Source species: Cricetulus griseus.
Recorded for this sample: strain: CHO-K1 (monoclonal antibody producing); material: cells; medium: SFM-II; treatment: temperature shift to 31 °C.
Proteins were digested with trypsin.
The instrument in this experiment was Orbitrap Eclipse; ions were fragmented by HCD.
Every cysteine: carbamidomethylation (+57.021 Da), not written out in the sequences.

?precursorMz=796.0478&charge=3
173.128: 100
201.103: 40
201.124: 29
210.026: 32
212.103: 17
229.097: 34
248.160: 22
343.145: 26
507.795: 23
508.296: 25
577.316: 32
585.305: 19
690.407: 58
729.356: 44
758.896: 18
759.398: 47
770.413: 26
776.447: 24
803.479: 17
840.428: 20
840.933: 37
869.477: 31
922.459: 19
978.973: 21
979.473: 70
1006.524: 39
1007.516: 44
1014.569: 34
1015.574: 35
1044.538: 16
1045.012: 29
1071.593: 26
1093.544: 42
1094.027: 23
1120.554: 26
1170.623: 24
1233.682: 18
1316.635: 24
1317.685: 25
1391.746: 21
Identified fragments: {"173.128": "a(2)+", "201.124": "b(2)+", "585.305": "y(9)++", "758.896": "y(12)++", "770.413": "y(6)+", "840.428": "y(13)++", "840.933": "y(13)++ 13C", "869.477": "y(7)+", "979.473": "y(15)++", "1006.524": "y(8)+", "1045.012": "y(16)++"}
Best hit: SLPMN[Deamidated]YYTVFYHVQEQLPR
Certainty: 75%